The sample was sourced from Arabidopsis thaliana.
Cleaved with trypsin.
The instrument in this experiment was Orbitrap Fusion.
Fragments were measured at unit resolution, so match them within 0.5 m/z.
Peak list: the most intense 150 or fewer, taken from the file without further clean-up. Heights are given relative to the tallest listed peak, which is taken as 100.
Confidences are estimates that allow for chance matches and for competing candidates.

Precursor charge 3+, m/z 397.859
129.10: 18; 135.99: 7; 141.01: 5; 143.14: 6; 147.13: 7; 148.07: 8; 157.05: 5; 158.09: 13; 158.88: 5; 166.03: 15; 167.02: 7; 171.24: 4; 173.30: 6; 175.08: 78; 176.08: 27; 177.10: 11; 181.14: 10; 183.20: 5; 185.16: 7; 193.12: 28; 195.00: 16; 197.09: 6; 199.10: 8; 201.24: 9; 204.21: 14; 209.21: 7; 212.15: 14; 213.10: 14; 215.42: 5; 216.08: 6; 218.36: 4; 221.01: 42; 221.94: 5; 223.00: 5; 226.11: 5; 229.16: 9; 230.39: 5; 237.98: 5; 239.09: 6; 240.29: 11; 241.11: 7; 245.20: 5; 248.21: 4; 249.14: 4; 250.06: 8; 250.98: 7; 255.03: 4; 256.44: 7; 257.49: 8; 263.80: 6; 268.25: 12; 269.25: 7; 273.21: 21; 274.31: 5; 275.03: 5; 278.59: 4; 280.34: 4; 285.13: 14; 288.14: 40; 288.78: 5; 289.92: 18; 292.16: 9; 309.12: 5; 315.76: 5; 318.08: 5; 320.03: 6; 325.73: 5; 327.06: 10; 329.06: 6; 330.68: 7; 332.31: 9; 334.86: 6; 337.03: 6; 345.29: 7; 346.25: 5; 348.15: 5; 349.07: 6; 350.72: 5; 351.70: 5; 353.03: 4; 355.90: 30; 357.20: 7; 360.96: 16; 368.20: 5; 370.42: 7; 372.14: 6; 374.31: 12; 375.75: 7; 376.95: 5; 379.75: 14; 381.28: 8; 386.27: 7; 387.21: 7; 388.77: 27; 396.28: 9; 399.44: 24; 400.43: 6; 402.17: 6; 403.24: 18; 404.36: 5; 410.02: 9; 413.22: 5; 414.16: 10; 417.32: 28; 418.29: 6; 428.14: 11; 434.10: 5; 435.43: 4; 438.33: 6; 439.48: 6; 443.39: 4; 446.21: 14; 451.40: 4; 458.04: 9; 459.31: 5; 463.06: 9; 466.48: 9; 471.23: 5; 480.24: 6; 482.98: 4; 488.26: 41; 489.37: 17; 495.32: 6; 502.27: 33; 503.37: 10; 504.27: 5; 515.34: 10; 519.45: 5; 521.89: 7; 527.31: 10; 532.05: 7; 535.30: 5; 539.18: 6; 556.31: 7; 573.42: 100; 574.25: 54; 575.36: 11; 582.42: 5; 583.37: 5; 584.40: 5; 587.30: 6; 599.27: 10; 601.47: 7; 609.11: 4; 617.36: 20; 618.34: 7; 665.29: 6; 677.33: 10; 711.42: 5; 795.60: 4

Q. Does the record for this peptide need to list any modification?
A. None to report.

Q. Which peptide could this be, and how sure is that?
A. {"DWSVSEVVDR": "secure"}

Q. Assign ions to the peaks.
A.
ion	m/z
y1	175.08
y2	289.92
y4	488.26
y5	617.36
b5++	288.14
y4 isotope	489.37
y5 isotope	618.34

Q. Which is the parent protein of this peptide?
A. Pentatricopeptide repeat-containing protein At2g41720 (EMB2654, Q8RWS8), residues 75 to 84; the same sequence is also encoded elsewhere (other genes: 4).